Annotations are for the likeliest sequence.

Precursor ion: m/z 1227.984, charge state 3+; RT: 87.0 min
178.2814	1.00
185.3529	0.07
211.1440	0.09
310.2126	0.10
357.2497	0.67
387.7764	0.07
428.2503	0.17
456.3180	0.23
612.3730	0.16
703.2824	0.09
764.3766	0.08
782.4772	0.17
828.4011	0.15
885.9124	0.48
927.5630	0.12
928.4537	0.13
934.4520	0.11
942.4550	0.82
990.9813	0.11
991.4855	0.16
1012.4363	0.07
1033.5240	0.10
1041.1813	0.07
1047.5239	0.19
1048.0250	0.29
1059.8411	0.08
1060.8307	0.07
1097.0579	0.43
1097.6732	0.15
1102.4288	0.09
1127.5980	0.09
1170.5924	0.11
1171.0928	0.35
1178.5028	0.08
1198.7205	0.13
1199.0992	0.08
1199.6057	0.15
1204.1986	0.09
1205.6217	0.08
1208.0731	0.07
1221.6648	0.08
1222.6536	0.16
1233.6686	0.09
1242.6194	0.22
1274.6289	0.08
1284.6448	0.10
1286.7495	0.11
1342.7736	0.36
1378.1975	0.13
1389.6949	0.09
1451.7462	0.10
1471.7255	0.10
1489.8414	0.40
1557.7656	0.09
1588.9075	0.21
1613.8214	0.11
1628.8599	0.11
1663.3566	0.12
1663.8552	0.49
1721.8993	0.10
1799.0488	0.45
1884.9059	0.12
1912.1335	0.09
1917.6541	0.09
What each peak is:
* 357.2497 = y3
* 456.3180 = y4
* 927.5630 = y8
* 1097.6732 = y10
* 1198.7205 = y11
* 1342.7736 = y13
* 1489.8414 = y14
* 1588.9075 = y15
* 1799.0488 = y17
* 1912.1335 = y18
* 428.2503 = b4
* 612.3730 = b6
* 782.4772 = b8
* 1127.5980 = b11
* 1242.6194 = b12
* 1389.6949 = b13
* 828.4011 = b15^2
* 885.9124 = b16^2
* 942.4550 = b17^2
* 990.9813 = b18^2
* 1047.5239 = b19^2
* 1097.0579 = b20^2
* 1170.5924 = b21^2
* 1199.0992 = b22^2
* 1378.1975 = b26^2
* 1613.8214 = b30^2
* 1663.3566 = b31^2
* 211.1440 = LP internal
* 310.2126 = PIV internal
* 991.4855 = b18^2 13C
* 1048.0250 = b19^2 13C
* 1199.6057 = b22^2 13C
Assignment: KLADALGITDEDFHEDLPIVFGSTGIWTAIVPLK - 99%
Modifications: none
Calculated mass: 3680.9342 Da
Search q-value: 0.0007
Protein: Uncharacterized isomerase YfhB (yfhB, O31570)
Species: Bacillus subtilis
Measured neutral mass: 3680.930 Da

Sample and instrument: Taxon: Bacillus subtilis subsp. subtilis str. 168. Conditions of this sample: strain: 168; material: cells, soluble proteome; treatment: in-cell crosslinking with DSSO; extract: crosslinked peptides enriched by cation exchange and size exclusion chromatography. The sample was digested using trypsin. Mass spectrometer used: Orbitrap Fusion Lumos.